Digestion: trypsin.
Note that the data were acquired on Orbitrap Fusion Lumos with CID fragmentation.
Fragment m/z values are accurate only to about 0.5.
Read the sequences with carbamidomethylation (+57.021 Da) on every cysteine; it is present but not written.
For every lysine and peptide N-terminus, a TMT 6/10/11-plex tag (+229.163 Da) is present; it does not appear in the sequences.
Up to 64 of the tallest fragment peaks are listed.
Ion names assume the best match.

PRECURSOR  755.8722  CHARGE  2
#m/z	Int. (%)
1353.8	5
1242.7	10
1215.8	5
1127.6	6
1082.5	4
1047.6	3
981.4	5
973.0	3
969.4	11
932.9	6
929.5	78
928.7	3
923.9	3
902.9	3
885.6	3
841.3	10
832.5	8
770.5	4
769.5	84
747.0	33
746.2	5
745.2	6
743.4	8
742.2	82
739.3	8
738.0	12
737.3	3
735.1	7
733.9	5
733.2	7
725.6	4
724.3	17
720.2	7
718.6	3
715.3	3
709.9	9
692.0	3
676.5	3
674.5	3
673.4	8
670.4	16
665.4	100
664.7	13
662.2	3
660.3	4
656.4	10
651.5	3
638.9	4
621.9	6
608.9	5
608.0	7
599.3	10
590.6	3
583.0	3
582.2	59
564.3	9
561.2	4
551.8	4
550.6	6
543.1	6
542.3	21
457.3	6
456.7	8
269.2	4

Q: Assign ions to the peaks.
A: y2+ +SY 269.2, y5+ +PTD 582.2, y6+ +C 742.2, y7+ +V 841.3, y8+ +Q 969.4, y9+ +L 1082.5, b4+ 542.3, b5+ +Q 670.4, b6+ +V 769.5, b7+ +C 929.5, b9+ +PT 1127.6, b10+ +D 1242.7, y5-H2O+ 564.3, y6-H2O+ 724.3, parent-H2O++ 747.0, y6+ iso1 743.4, b6+ iso1 770.5

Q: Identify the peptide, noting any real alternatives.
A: AGALQVCPTDSY
Probability: 99%

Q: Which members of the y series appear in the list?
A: y2, y5, y6, y7, y8 and y9.

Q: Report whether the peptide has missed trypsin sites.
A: None.